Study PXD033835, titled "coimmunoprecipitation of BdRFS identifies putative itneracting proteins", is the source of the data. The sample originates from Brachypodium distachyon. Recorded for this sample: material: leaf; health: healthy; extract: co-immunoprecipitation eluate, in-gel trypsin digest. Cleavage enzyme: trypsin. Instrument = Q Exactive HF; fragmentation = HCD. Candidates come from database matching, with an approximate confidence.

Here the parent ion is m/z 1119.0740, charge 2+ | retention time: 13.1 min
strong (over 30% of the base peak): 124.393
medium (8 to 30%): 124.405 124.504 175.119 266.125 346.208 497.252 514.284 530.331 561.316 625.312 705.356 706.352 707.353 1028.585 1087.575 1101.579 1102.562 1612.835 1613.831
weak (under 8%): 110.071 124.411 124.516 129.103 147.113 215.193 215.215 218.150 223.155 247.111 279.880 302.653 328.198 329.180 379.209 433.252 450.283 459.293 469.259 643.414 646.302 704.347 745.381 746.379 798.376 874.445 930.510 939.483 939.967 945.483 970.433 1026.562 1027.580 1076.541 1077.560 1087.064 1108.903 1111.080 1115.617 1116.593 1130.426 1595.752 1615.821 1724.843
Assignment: VM(ox)IHQPSGGAQGQATDIAIQAK (99%)
Molecular formula: C94H157N29O32S
Theoretical neutral mass: 2236.1270 Da
Intensity explained: 32%
Backbone bonds with an ion: 10 of 21
Species: Brachypodium distachyon
Observed mass: 2236.133 Da
Interpreted peaks: 147.113 (y1); 218.150 (y2); 346.208 (y3); 459.293 (y4); 530.331 (y5); 643.414 (y6); 1612.835 (y17); 939.483 (y19(2+)); 247.111 (b2); 497.252 (b4); 625.312 (b5); 129.103 (y1-H2O); 328.198 (y3-H2O); 329.180 (y3-NH3); 433.252 (b4-CH4SO); 561.316 (b5-CH4SO); 469.259 (a4); 1087.064 (precursor-CH4SO(2+)); 379.209 (int. IHQ); 110.071 (imm. H); 1613.831 (y17 13C)